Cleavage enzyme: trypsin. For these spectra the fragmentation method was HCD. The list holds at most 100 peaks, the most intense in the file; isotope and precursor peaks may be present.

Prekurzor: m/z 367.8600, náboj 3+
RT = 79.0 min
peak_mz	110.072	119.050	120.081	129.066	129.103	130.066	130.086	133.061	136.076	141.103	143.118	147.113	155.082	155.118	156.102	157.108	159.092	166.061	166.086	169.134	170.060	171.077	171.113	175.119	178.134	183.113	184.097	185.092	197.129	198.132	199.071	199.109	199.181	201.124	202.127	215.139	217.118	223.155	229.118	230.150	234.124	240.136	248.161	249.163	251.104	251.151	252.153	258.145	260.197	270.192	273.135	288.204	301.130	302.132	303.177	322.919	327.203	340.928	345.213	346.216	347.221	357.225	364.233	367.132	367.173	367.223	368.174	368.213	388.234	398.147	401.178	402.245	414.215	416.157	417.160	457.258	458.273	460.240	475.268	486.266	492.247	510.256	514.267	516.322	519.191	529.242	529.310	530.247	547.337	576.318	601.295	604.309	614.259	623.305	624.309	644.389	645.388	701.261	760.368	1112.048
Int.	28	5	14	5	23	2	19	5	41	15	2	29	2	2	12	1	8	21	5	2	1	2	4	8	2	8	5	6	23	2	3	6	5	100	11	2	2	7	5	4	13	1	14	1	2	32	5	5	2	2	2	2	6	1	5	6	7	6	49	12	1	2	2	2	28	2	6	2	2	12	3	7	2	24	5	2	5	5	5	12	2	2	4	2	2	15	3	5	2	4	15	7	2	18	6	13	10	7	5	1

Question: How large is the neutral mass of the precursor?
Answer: 1100.558 Da. Working: subtract the proton mass 1.00728 from the m/z, then multiply by 3.

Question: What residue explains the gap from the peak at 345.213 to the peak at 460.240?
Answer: The peaks are 115.027 apart, matching aspartate (D) with residue mass 115.027.

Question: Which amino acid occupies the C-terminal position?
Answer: Lysine, written K.

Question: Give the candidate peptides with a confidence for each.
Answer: DIIHYDPTK
Estimated confidence: good, 90%
Other possibilities: -

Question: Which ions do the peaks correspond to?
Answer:
mz,ion
147.113,y1
248.161,y2
345.213,y3
460.240,y4
623.305,y5
760.368,y6
229.118,b2
240.136,b4²⁺
129.103,y1-H2O
130.086,y1-NH3
230.150,y2-H2O
327.203,y3-H2O
201.124,a2
171.113,int(PT-CO)
199.109,int(PT)
223.155,int(IH-CO)
251.151,int(IH)
273.135,int(HY-CO)
301.130,int(HY)
364.233,int(IIH)
414.215,int(IHY)
416.157,int(HYD)
529.242,int(IHYD)
110.072,H immonium
136.076,Y immonium
202.127,a2 isotope
249.163,y2 isotope
252.153,int(IH) isotope
302.132,int(HY) isotope
346.216,y3 isotope
347.221,y3 2nd isotope
417.160,int(HYD) isotope
530.247,int(IHYD) isotope
624.309,y5 isotope

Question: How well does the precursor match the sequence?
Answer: The expected m/z is 367.8574, making the error +7.2 ppm.

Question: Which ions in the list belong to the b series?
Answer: b2 and b4.

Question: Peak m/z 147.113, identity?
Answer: m/z 147.113 is identified as y1, representing the last residue (K), charge 1+.